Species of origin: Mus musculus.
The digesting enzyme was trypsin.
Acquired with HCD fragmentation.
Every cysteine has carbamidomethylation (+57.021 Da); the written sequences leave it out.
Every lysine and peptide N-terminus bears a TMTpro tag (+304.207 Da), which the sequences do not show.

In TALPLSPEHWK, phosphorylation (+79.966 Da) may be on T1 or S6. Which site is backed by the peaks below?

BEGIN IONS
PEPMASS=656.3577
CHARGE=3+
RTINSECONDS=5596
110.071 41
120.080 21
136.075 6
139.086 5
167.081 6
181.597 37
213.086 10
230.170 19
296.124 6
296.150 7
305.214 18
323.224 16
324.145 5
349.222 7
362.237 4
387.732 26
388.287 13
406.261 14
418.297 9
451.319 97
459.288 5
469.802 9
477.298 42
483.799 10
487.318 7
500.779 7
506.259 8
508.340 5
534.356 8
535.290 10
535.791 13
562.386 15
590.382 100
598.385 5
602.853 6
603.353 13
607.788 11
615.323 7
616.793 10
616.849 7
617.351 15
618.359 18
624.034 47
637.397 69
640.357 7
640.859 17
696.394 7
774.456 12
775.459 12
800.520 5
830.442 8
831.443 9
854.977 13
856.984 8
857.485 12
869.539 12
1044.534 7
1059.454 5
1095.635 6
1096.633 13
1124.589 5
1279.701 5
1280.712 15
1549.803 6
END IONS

The assignment to S6 agrees with b1+ at 406.261, b2+ at 477.298 and b3+ at 590.382, while the assignment to T1 does not. So it is S6: TALPLS(+79.97)PEHWK.

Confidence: 99%
Annotation: y1+ = 451.319, y2+ = 637.397, y3+ = 774.456, y3++ = 387.732, y5++ = 500.779, b1+ = 406.261, b2+ = 477.298, b3+ = 590.382, b5+ = 800.520, y6-H3PO4++ = 535.290, y8-H3PO4+ = 1279.701, y8-H3PO4++ = 640.357, b2-H2O+ = 459.288, b6-H3PO4+ = 869.539, b8-H3PO4+ = 1095.635, b9-H3PO4++ = 616.849, a3+ = 562.386, internal HW-CO = 296.150, internal HW = 324.145, imm. H = 110.071, cleaved tag = 305.214, y6-H3PO4++ 13C = 535.791